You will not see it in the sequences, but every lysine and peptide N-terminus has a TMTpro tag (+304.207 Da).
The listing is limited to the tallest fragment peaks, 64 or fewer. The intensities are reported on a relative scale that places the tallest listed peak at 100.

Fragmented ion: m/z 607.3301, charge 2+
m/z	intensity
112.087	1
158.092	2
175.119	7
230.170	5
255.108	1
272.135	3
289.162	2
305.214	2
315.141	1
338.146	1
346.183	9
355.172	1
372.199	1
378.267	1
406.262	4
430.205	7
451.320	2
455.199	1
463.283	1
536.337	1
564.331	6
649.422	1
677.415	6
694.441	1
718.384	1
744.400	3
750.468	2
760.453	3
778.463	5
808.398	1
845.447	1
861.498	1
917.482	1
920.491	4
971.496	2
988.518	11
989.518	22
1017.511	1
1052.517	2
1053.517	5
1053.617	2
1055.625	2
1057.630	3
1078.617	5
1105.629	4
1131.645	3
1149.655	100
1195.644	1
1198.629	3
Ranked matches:
1. TGTLTM(ox)NR | 99%
Modified residues: oxidation on M6 | Theoretical neutral mass: 1212.6457 Da | Precursor mass error: -0.1 ppm | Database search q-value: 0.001 | Measured neutral mass: 1212.646 Da | Order not shown by the fragments: none
Ion assignments: 175.119 -> y1 +R; 289.162 -> y2 +N; 808.398 -> y7; 406.262 -> b1 +T; 463.283 -> b2 +G; 564.331 -> b3 +T; 677.415 -> b4 +L; 778.463 -> b5 +T; 158.092 -> y1-NH3; 272.135 -> y2-NH3; 372.199 -> y3-CH4SO; 744.400 -> y7-CH4SO; 760.453 -> b5-H2O; 861.498 -> b6-CH4SO; 378.267 -> a1; 536.337 -> a3; 649.422 -> a4; 750.468 -> a5; 112.087 -> immonium R-NH3; 305.214 -> tag ion

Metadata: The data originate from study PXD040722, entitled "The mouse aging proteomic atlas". The sample under study is from Mus musculus. The sample: strain: C57BL/6J; genotype: wild type; mixed in run: ages 6, 15, 24 and 30 months. Enzymatic digestion was performed using trypsin. Spectrometer: Orbitrap Fusion Lumos.